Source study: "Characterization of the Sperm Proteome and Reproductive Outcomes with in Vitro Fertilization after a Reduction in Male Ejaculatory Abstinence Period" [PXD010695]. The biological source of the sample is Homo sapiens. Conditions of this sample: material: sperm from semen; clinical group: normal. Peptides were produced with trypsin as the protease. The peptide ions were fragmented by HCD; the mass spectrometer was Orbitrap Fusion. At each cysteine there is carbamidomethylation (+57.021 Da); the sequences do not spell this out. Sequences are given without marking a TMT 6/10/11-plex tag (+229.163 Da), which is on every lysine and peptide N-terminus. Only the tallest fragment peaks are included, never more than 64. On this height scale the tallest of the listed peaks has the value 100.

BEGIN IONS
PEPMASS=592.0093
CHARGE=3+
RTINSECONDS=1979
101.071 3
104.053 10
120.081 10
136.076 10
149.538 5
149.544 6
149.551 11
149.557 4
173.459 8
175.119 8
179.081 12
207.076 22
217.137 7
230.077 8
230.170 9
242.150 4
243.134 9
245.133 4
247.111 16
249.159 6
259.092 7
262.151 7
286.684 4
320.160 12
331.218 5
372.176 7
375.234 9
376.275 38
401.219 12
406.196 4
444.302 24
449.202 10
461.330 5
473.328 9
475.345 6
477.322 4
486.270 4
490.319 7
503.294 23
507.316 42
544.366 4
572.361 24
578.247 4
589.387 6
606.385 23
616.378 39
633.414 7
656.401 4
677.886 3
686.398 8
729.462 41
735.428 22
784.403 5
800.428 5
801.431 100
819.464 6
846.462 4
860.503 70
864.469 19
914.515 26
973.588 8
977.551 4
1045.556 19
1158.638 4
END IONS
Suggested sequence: TIQNDIMLLQLSR (very strong, 99%)
Error: +2.2 ppm; Explained intensity: 55%; Neutral mass: 1773.006 Da
Fragment matches: [(801.431, "b5"), (860.503, "y7"), (729.462, "y6"), (616.378, "y5"), (914.515, "b6"), (572.361, "b3"), (444.302, "b2"), (503.294, "y4"), (1045.556, "b7"), (104.053, "immonium M"), (230.170, "whole tag"), (375.234, "y3"), (175.119, "y1"), (686.398, "b4"), (230.077, "internal-ND"), (973.588, "y8"), (262.151, "y2"), (217.137, "internal-IM-28"), (331.218, "b1"), (784.403, "b5-17"), (245.133, "internal-IM"), (242.150, "internal-IQ"), (486.270, "y4-17"), (1158.638, "b8"), (544.366, "a3"), (101.071, "immonium Q")]